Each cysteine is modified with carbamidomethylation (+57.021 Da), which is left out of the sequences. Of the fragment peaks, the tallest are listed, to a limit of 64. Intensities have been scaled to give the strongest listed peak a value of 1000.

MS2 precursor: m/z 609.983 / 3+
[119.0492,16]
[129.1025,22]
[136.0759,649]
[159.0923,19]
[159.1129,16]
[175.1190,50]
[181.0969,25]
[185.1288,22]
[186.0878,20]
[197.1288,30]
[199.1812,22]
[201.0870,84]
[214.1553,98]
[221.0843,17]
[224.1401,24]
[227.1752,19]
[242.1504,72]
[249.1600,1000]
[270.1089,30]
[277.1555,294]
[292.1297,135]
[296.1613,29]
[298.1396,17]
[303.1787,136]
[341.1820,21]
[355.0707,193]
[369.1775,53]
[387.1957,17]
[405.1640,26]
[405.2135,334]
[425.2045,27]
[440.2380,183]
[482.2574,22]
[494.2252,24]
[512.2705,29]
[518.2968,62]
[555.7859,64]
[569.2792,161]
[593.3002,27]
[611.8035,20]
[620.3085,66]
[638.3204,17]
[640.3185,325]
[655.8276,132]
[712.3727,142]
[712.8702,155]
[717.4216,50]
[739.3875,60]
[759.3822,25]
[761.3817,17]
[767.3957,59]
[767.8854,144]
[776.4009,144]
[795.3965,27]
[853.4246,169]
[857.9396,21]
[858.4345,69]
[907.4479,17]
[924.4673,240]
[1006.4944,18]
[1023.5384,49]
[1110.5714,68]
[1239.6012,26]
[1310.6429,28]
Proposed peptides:
1. LYQLAESVANVAEHQR - 99%
Modified residues: none; Monoisotopic mass: 1826.9275 Da; Backbone bonds with an ion: 15 of 15; Protein's organism: Homo sapiens; Order taken from the database: none
Labelled peaks: 136.0759 immonium Y; 175.1190 y1; 185.1288 int LA; 186.0878 int AN; 201.0870 int AE; 214.1553 int QL-CO; 242.1504 int QL; 249.1600 a2; 277.1555 b2; 292.1297 int YQ; 303.1787 y2; 405.2135 b3; 440.2380 y3; 512.2705 y9^2; 518.2968 b4; 555.7859 y10^2; 569.2792 y4; 611.8035 y11-NH3^2; 620.3085 y11^2; 640.3185 y5; 655.8276 y12^2; 712.3727 y13^2; 712.8702 y13^2 M+1; 739.3875 y6; 767.3957 y14-H2O^2; 767.8854 y14-NH3^2; 776.4009 y14^2; 853.4246 y7; 857.9396 y15^2; 907.4479 y8-NH3; 924.4673 y8; 1023.5384 y9; 1110.5714 y10; 1239.6012 y11; 1310.6429 y12

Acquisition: The biological source of the sample is Homo sapiens. The spectra were recorded with HCD fragmentation.